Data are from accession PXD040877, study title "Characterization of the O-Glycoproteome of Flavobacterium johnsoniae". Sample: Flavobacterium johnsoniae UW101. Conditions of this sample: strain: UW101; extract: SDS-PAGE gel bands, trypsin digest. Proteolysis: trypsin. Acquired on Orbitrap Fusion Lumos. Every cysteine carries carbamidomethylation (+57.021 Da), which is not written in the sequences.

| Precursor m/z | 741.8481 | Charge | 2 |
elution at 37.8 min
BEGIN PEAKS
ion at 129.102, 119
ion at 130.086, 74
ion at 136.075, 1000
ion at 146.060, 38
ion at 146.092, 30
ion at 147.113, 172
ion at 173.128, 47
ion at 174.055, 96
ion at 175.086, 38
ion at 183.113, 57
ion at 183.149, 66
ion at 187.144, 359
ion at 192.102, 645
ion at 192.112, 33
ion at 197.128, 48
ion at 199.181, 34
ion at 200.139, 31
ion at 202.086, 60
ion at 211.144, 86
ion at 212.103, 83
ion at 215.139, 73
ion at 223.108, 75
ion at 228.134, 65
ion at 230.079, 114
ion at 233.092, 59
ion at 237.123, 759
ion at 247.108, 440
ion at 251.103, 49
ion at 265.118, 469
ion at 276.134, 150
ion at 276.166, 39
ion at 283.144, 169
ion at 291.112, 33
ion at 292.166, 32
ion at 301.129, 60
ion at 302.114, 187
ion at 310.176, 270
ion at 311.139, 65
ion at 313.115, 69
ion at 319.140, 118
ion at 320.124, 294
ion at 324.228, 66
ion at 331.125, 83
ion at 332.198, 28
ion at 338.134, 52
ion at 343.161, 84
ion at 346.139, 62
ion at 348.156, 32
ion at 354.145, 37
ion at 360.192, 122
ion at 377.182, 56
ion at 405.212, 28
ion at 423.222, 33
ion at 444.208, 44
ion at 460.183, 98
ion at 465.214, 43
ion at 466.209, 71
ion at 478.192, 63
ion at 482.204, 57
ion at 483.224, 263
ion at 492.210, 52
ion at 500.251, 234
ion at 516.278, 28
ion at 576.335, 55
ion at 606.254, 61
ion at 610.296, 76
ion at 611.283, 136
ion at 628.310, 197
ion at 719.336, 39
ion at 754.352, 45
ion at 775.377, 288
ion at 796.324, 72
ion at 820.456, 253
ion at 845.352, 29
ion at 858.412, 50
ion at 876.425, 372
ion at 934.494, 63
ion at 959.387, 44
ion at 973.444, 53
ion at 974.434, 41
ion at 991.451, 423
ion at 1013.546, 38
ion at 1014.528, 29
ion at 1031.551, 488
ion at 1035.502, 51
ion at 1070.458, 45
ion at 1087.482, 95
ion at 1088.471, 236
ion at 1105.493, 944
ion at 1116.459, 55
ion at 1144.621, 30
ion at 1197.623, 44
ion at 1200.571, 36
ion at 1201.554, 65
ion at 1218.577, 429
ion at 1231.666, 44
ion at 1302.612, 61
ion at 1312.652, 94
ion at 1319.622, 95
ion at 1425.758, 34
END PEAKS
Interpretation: YTINDTFQW(+3.99)YK (confidence 90%)
PTMs: oxidation to kynurenine on W9
Elemental formula: C70H95N15O21
Mass error: -0.7 ppm
Matched intensity: 67%
Bonds covered: 10 of 10
Protein: Two component regulator three Y domain protein (Fjoh_0602, A5FMD2)
Organism: Flavobacterium johnsoniae
Stretches of unproven order: none
Labelled peaks: {"Y immonium": 136.075, "y8": 1105.493, "a2": 237.123, "b2": 265.118, "b2-H2O": 247.108, "y9": 1218.577, "y7": 991.451, "y6": 876.425, "internal-TI-CO": 187.144, "y5": 775.377, "y2": 310.176, "y3-NH3": 483.224, "y8-NH3": 1088.471, "y3": 500.251, "y4": 628.310, "y1": 147.113, "internal-FQ": 276.134, "y4-NH3": 611.283, "b3-H2O": 360.192, "y1-H2O": 129.102, "internal-QW(+3.99)": 319.140, "internal-ND": 230.079, "y8-H2O": 1087.482, "y10": 1319.622, "internal-IND": 343.161, "internal-NDT": 331.125, "y4-H2O": 610.296, "y1-NH3": 130.086, "internal-TI": 215.139, "internal-FQW(+3.99)": 466.209, "internal-NDT-H2O": 313.115, "internal-IN": 228.134, "y9-NH3": 1201.554, "internal-NDTF": 478.192, "internal-QW(+3.99)Y": 482.204, "internal-TFQ": 377.182, "y7-H2O": 973.444, "internal-DTFQ": 492.210, "y6-H2O": 858.412, "internal-TI-H2O": 197.128, "internal-TIND": 444.208, "y7-NH3": 974.434, "internal-W(+3.99)Y": 354.145, "y9-H2O": 1200.571, "y2-H2O": 292.166, "internal-IN-CO": 200.139}